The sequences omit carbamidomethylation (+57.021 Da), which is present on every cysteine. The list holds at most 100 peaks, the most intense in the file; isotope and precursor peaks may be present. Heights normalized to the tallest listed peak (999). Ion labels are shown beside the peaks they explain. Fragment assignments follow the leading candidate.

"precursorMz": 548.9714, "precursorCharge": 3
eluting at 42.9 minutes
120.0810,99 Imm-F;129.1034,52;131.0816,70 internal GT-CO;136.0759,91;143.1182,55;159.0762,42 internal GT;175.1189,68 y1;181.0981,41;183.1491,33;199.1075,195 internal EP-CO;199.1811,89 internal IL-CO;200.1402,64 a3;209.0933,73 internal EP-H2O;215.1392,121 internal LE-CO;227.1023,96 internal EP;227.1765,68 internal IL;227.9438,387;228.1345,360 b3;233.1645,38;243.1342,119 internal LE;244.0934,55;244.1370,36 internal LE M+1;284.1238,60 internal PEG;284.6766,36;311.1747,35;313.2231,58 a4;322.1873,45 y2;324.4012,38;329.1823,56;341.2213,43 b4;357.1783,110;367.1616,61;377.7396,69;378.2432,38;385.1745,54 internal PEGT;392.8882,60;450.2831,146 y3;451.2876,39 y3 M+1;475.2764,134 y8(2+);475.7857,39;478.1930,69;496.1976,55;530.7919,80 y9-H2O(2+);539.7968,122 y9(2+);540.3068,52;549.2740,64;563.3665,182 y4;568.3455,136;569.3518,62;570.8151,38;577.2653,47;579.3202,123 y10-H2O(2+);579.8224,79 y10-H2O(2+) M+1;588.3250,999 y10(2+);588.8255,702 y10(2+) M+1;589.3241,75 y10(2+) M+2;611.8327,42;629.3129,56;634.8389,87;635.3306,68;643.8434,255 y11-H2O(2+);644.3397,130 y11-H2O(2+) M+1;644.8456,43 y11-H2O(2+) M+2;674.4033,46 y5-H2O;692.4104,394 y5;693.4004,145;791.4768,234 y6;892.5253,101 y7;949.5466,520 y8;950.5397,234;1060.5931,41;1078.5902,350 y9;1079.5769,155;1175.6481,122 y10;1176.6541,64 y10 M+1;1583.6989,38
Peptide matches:
1. GGILEPEGTVEIKFR 99%
Mods: none
Elemental formula: C74H121N19O23
Calculated monoisotopic mass: 1643.8883 Da
Matched intensity: 71%
Bond coverage: 12 of 14
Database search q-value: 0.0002
Species: Heterocephalus glaber

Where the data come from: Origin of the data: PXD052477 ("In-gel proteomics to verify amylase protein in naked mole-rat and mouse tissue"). Species in the dataset: Mus musculus and Heterocephalus glaber. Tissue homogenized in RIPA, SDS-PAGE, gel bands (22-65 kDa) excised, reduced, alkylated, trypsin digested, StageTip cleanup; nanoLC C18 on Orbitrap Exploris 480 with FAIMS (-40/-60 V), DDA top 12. Recorded for this sample: extract: in-gel tryptic digest. The digesting enzyme was trypsin. Mass spectrometer Orbitrap Exploris 480, fragmentation HCD.